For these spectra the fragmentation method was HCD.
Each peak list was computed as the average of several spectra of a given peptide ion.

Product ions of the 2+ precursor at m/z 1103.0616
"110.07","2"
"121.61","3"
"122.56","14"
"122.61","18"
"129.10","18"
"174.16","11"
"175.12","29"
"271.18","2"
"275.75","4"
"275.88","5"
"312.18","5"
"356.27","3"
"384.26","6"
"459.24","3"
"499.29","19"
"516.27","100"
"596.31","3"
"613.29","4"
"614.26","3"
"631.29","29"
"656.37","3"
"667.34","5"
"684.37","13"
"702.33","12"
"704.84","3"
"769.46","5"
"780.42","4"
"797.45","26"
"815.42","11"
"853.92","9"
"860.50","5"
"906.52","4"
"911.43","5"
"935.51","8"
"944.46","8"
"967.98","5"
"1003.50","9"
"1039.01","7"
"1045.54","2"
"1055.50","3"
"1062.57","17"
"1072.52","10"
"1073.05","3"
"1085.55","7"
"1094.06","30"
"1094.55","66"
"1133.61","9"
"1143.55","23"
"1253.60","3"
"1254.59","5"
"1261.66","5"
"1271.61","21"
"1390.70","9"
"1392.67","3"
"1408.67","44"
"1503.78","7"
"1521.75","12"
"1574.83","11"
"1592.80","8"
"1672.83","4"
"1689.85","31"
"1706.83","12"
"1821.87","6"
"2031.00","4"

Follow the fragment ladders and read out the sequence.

The precursor at m/z 1103.0616 with charge 2+ has a neutral mass of 2204.109 Da.

y ladder, starting at 19.018 for water plus a proton, read from the C-terminus:
y1 175.12: +156.10 = R
y2 312.18: +137.06 = H
y3 459.24: +147.06 = F
y4 516.27: +57.03 = G
y5 631.29: +115.02 = maybe D
y6 702.33: +71.04 = A
y7 815.42: +113.09 = L/I
y8 944.46: +129.04 = E
y9 1072.52: +128.06 = Q
y10 1143.55: +71.03 = A
y11 1271.61: +128.06 = Q
y12 1408.67: +137.06 = H
y13 1521.75: +113.08 = L/I
y14 1592.80: +71.05 = A
y15 1706.83: +114.03 = N
y16 1821.87: +115.04 = D
How far from the last y ion to MH+? 383.25 = a gap (residues unknown)

b-ion ladder, read starting at the N-terminus, from a single proton (1.007):
b(n) 271.18: +270.17 = a gap (residues unknown)
b(n) 384.26: +113.08 = L/I
b(n) 499.29: +115.03 = D
b(n) 684.37: +185.08 = a gap consistent with A + N, or G + Q
b(n) 797.45: +113.08 = L/I
b(n) 1062.57: +265.12 = a gap consistent with H + Q
b(n) 1133.61: +71.04 = A
b(n) 1261.66: +128.05 = Q
b(n) 1390.70: +129.04 = E
b(n) 1503.78: +113.08 = L/I
b(n) 1574.83: +71.05 = A
b(n) 1689.85: +115.02 = maybe D
b(n) 2031.00: +341.15 = a gap (residues unknown)
Delta mass, final b ion to full peptide (MH+ minus water): 156.11 = R

Sequence with mass gaps: (270.17 Da)LDNALHQAQELA(115.02 Da)GFHR. Mass does not tell L from I, so L stands for either.

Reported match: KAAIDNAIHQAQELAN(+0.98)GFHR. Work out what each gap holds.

KAA accounts for the 270.17 gap (calc. 270.169).
N(+0.98) accounts for the 115.02 gap (calc. 115.027).
The peptide's calculated mass is 2204.109 Da.

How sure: almost certain
Labelled peaks: 110.07 (immonium H), 175.12 (y(1)), 271.18 (b(3)), 312.18 (y(2)), 356.27 (a(4)), 384.26 (b(4)), 459.24 (y(3)), 499.29 (b(5)), 516.27 (y(4)), 596.31 (b(6)-NH3), 631.29 (y(5)), 656.37 (a(7)), 667.34 (b(7)-NH3), 684.37 (b(7)), 702.33 (y(6)), 704.84 (y(12)^2+), 769.46 (a(8)), 780.42 (b(8)-NH3), 797.45 (b(8)), 815.42 (y(7)), 853.92 (y(15)^2+), 911.43 (y(16)^2+), 944.46 (y(8)), 967.98 (y(17)^2+), 1003.50 (y(18)^2+), 1039.01 (y(19)^2+), 1045.54 (b(10)-NH3), 1055.50 (y(9)-NH3), 1062.57 (b(10)), 1072.52 (y(9)), 1094.06 (precursor-H2O^2+), 1094.55 (precursor-NH3^2+), 1133.61 (b(11)), 1143.55 (y(10)), 1253.60 (y(11)-H2O), 1254.59 (y(11)-NH3), 1261.66 (b(12)), 1271.61 (y(11)), 1390.70 (b(13)), 1408.67 (y(12)), 1503.78 (b(14)), 1521.75 (y(13)), 1574.83 (b(15)), 1592.80 (y(14)), 1672.83 (b(16)-NH3), 1689.85 (b(16)), 1706.83 (y(15)), 1821.87 (y(16)), 2031.00 (b(19))